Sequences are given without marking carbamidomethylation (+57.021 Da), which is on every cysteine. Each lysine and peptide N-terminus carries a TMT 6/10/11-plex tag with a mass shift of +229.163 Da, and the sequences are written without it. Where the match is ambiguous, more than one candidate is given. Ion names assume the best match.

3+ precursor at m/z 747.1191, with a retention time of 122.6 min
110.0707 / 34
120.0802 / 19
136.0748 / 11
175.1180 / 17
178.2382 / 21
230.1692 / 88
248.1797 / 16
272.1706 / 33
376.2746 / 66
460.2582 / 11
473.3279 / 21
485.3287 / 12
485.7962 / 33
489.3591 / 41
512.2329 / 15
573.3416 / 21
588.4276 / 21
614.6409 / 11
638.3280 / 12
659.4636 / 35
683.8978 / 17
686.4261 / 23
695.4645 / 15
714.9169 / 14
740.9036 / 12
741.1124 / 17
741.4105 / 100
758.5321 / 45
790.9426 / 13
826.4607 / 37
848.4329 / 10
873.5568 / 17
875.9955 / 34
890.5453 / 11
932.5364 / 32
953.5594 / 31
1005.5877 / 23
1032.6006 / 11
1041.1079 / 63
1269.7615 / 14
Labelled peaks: whole tag = 230.1692; y1 = 376.2746; b2 = 460.2582; b6 2+ = 485.7962; y2 = 489.3591; int(PGIED) = 512.2329; b3 = 573.3416; y3 = 588.4276; y4 = 659.4636; b10 2+ = 683.8978; b4 = 686.4261; p-H2O 3+ = 741.1124; b11 2+ = 741.4105; y5 = 758.5321; b12 2+ = 790.9426; b13 2+ = 826.4607; y6 = 873.5568; b14 2+ = 875.9955; y14 2+ = 890.5453; b15 2+ = 932.5364; b6-NH3 = 953.5594; y10 = 1269.7615
Best match: TELLQRPGIEDVAVLK
Assignment confidence: near certain, 99%
Competing matches: nothing close
Precursor error: +0.1 ppm; Explained intensity: 67%; Protein match: Early endosome antigen 1 (EEA1, A0ABI7XHW7); Protein positions: 211-226; Protein's organism: Felis catus; Precursor neutral mass: 2238.335 Da; Stretches of unproven order: T1-E2, Q5-R6, P7-E10

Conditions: The analysed material came from Felis catus. Experimental condition: material: kidney cortex. Proteolytic enzyme: trypsin. Spectra were acquired on Orbitrap Fusion Lumos.